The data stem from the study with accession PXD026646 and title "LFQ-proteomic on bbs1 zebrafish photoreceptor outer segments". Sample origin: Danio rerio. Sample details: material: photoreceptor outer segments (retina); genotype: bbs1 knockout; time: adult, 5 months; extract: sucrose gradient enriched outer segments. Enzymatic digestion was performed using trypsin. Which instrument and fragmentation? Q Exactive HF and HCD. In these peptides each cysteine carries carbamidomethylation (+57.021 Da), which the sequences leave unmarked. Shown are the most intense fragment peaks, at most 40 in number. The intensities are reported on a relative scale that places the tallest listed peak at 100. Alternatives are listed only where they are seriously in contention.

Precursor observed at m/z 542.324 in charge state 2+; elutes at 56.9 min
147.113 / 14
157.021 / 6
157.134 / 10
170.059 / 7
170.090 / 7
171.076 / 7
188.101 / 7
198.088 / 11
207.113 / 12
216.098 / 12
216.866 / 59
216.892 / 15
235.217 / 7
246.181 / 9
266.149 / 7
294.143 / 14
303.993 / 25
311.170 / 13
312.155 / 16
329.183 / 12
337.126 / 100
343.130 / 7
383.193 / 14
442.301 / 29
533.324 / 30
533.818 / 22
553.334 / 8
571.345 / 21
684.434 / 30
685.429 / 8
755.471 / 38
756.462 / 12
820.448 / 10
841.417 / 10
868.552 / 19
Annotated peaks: 147.113 y1, 188.101 a2, 198.088 b2-H2O, 216.098 b2, 246.181 y2, 311.170 b3-H2O, 312.155 b3-NH3, 329.183 b3, 383.193 b4-NH3, 442.301 y4, 533.324 parent-H2O++, 533.818 parent-NH3++, 553.334 y5-H2O, 571.345 y5, 684.434 y6, 755.471 y7, 820.448 b8-H2O, 868.552 y8
Interpretation: QSLAIEPVVK - firm
Elemental formula: C49H86N12O15
Calculated monoisotopic mass: 1082.6336 Da
Intensity explained: 50%
Backbone bonds with an ion: 7 of 9
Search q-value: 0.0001
Species: Danio rerio
Residues whose order the peaks leave open: Q1-S2, P7-V8